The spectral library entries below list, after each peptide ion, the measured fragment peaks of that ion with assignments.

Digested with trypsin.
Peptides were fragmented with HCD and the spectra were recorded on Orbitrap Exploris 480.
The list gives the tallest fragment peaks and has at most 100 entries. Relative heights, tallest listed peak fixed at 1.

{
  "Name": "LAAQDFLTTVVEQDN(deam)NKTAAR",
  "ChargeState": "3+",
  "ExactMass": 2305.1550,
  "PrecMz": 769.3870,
  "mzs": [101.071,120.081,129.102,136.076,147.113,157.133,169.133,172.072,175.120,183.113,185.128,197.128,200.102,201.123,211.108,219.149,226.155,229.118,231.112,244.094,244.165,247.143,256.164,271.140,272.172,302.149,310.174,310.214,320.162,328.189,359.204,390.213,418.203,425.240,446.721,481.240,482.220,488.246,499.252,506.275,520.255,530.214,547.246,587.321,601.296,607.321,618.319,628.310,629.299,646.319,655.325,660.375,694.380,700.407,705.330,760.388,765.412,774.382,775.400,795.381,812.459,829.440,830.929,831.443,888.482,889.481,890.435,892.434,894.451,904.459,906.479,961.977,975.512,976.511,1018.498,1039.503,1055.525,1061.529,1087.538,1090.553,1097.550,1103.559,1104.570,1114.536,1133.578,1147.539,1153.550,1164.521,1182.539,1193.546,1210.566,1217.641,1229.567,1246.614,1277.609,1288.688,1291.649,1292.628,1309.635,1342.654],
  "intensities": [0.041,0.073,0.046,0.033,0.039,0.086,0.182,0.025,0.050,0.031,0.117,0.208,0.037,0.193,0.033,0.032,0.026,0.238,0.033,0.036,0.168,0.038,0.027,0.125,0.060,0.068,0.051,0.034,0.031,0.036,0.040,0.060,0.043,0.049,0.058,0.031,0.048,0.062,0.038,0.035,0.034,0.027,0.033,0.029,0.035,0.083,0.028,0.080,0.065,0.094,0.031,0.038,0.026,0.028,0.032,0.037,0.029,0.064,0.056,0.085,0.031,0.046,0.032,0.048,0.035,0.048,0.029,1.000,0.068,0.032,0.026,0.057,0.067,0.149,0.035,0.165,0.024,0.039,0.029,0.049,0.028,0.051,0.086,0.069,0.060,0.051,0.080,0.025,0.027,0.031,0.286,0.030,0.136,0.047,0.033,0.029,0.027,0.033,0.106,0.184],
  "label": ["immonium Q","immonium F","","","","a2","","","y1","","b2","","","","","","","","","","","","b3","","","","","","","","","","","","","b5-H2O","b5-NH3","","b5","","","","","","","","","b6-H2O","b6-NH3","b6","","y6","","","","","","y14²⁺","y7","","","","y15²⁺","","","","y8","","","y16²⁺","","y17²⁺","","","y9","","","y19²⁺","","","","","","","","y10","","","","","","","y11-NH3","y11","","b12","","","",""]
}
Match confidence: probable
Runners-up: LAAQDFLTTVVEQDNN(deam)KTAAR (unlikely)

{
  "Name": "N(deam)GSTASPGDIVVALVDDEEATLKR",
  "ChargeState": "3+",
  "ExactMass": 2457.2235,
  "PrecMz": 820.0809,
  "mzs": [120.081,129.102,136.076,145.061,147.113,169.098,171.077,171.113,173.056,173.093,175.119,185.129,187.071,189.087,214.084,224.102,228.098,232.093,242.077,242.114,260.087,260.124,270.108,277.116,286.102,297.119,315.130,325.114,327.129,331.128,343.123,351.133,355.197,357.142,361.133,368.155,369.142,378.144,383.193,386.166,396.150,412.144,414.162,432.174,454.266,456.174,465.172,470.225,482.260,483.184,501.193,519.206,569.293,581.333,588.383,629.384,640.345,641.339,652.365,653.361,668.368,677.362,680.361,729.896,739.402,765.443,766.451,779.432,782.486,797.405,806.404,810.433,836.456,846.468,852.487,864.535,888.469,911.482,912.489,913.498,919.484,922.003,939.587,961.498,970.522,1014.042,1044.584,1049.550,1051.065,1076.520,1100.078,1137.536,1175.585,1179.579,1288.676,1359.715,1455.694,1458.778,1526.728,1557.857],
  "intensities": [0.321,0.124,0.118,0.097,0.082,0.062,0.139,0.077,0.320,0.127,0.289,0.165,0.074,0.073,0.071,0.072,0.087,0.108,0.368,0.128,0.293,0.113,0.261,0.066,0.091,0.067,0.083,0.282,0.064,0.071,0.514,0.067,0.159,0.118,0.099,0.126,0.150,0.061,0.280,0.066,0.285,0.104,0.388,0.179,0.071,0.097,0.092,0.143,0.331,0.260,0.267,0.172,0.164,0.203,0.093,0.063,0.081,0.067,0.213,0.100,0.087,0.090,0.069,0.066,0.129,0.097,0.103,0.077,0.101,0.072,0.147,0.075,0.062,0.214,0.102,0.078,0.074,0.066,0.098,0.143,0.120,0.063,0.088,0.300,1.000,0.549,0.068,0.195,0.072,0.553,0.092,0.074,0.611,0.078,0.464,0.696,0.071,0.537,0.069,0.212],
  "label": ["","","","a2","","","internal-ST-H2O","internal-VA","b2","internal-TA","y1","internal-AL","","internal-ST","","internal-SPG-H2O","","a3","b3-H2O","internal-SPG","b3","internal-STA","internal-PGD","","","","","","","","b4-H2O","","","internal-SPGD","b4","","","","internal-PGDI","","","","b5-H2O","b5","","","","","internal-PGDIV","","b6-H2O","b6","","internal-PGDIVV","y5","","","","","","","","y12²⁺","y13²⁺","","","","y14²⁺","","","","","","y7","","","","","","","","y17²⁺","","y8","y18²⁺","y19²⁺","","y20²⁺","","y9","y21²⁺","","y10","","y11","y12","","y13","","y14"]
}
Match confidence: confident

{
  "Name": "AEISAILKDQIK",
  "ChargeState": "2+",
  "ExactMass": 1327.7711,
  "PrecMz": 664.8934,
  "mzs": [101.071,102.055,110.071,120.080,129.102,130.086,136.075,143.118,147.112,155.082,171.113,173.092,173.129,175.119,183.113,183.149,191.118,201.086,201.121,211.144,212.103,215.138,219.111,228.134,230.112,242.186,243.132,254.149,260.196,272.160,282.182,286.175,314.171,322.188,339.140,341.144,359.155,370.244,371.157,371.227,383.189,385.244,388.254,401.204,444.244,452.223,454.229,464.793,472.238,485.270,503.280,508.309,551.283,557.327,564.852,566.317,567.314,585.325,598.357,620.372,629.372,631.376,632.387,646.360,647.364,655.275,655.891,656.382,673.387,698.417,711.438,728.415,729.417,744.460,756.433,764.354,770.289,810.444,818.443,832.412,851.378,857.545,869.509,886.913,928.581,941.531,945.501,982.597,997.614,1015.612,1046.553,1059.401,1068.473,1069.585,1099.505,1117.575,1118.600,1128.695,1182.677,1183.659],
  "intensities": [0.043,0.060,0.079,0.219,0.249,0.167,0.122,0.036,0.431,0.038,0.038,0.358,0.033,0.066,0.032,0.076,0.085,0.876,0.113,0.041,0.032,0.065,0.041,0.032,0.102,0.042,0.053,0.077,0.223,0.079,0.032,0.042,0.194,0.039,0.056,0.139,0.043,0.042,0.032,0.046,0.096,0.069,0.090,0.107,0.037,0.096,0.202,0.096,0.196,0.059,0.212,0.284,0.039,0.044,0.520,0.046,0.050,0.132,0.066,0.031,0.105,0.344,0.088,0.036,0.046,0.046,0.060,0.035,0.058,0.043,0.039,0.068,0.074,0.648,0.043,0.055,0.036,0.041,0.055,0.044,0.041,0.483,0.088,0.035,0.388,0.099,0.034,0.034,0.033,1.000,0.033,0.040,0.162,0.163,0.077,0.062,0.049,0.271,0.087,0.048],
  "label": ["immonium Q","immonium E","","","y1-H2O","y1-NH3","","","y1","","","a2","internal-IS-CO","","internal-IS-H2O","","","b2","internal-IS","","","internal-EI-CO","","","","y2-H2O","internal-EI","internal-ISA-H2O","y2","internal-ISA","","a3","b3","","","","","y3-H2O","","y3-NH3","b4-H2O","internal-ISAI","y3","b4","a5","","b5-H2O","y8²⁺","b5","y4-H2O","y4","y9²⁺","","a6","y10²⁺","","b6-H2O","b6","","y11-H2O²⁺","y11²⁺","y5","","","","","precursor-H2O²⁺","precursor-NH3²⁺","","","","","","y6","","","","","","","","y7","","","y8","b9","","","","y9","","","","b10","","","","y10","b11",""]
}
Match confidence: confident